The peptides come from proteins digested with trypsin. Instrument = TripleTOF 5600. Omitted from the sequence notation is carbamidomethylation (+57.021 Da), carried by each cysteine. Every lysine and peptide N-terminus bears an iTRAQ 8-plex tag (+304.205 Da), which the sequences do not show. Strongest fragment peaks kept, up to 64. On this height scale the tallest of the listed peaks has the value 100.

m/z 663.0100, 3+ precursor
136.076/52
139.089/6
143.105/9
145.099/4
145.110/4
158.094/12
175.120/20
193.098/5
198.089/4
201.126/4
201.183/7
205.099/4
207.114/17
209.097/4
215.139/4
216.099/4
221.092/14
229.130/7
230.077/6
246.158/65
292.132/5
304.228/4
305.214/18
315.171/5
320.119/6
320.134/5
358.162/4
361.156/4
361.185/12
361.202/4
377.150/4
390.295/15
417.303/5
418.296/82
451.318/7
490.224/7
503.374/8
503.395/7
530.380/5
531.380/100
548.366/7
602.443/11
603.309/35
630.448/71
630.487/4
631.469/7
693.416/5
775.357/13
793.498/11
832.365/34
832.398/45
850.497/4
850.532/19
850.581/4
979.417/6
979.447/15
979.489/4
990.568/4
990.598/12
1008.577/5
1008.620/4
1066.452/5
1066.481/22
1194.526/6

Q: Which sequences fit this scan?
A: ILVYGASFGGDLEDAR (99%)

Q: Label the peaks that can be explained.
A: [(136.076, "immonium Y"), (158.094, "y1-NH3"), (175.120, "y1"), (193.098, "YG-CO internal"), (198.089, "GAS-H2O internal"), (216.099, "GAS internal"), (221.092, "YG internal"), (229.130, "y2-NH3"), (230.077, "GGD internal"), (246.158, "y2"), (305.214, "tag ion"), (358.162, "DLE internal"), (361.185, "y3"), (390.295, "a1"), (418.296, "b1"), (490.224, "y4"), (531.380, "b2"), (603.309, "y5"), (630.448, "b3"), (775.357, "y7"), (850.532, "b5"), (979.447, "y9"), (990.598, "b7-H2O"), (1066.481, "y10"), (1194.526, "y12")]

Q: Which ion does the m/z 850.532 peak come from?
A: Ion b5 is the peak at m/z 850.532: the first 5 residues (ILVYG), charge 1+.

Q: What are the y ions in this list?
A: y1, y2, y3, y4, y5, y7, y9, y10 and y12.

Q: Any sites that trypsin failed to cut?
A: There are none.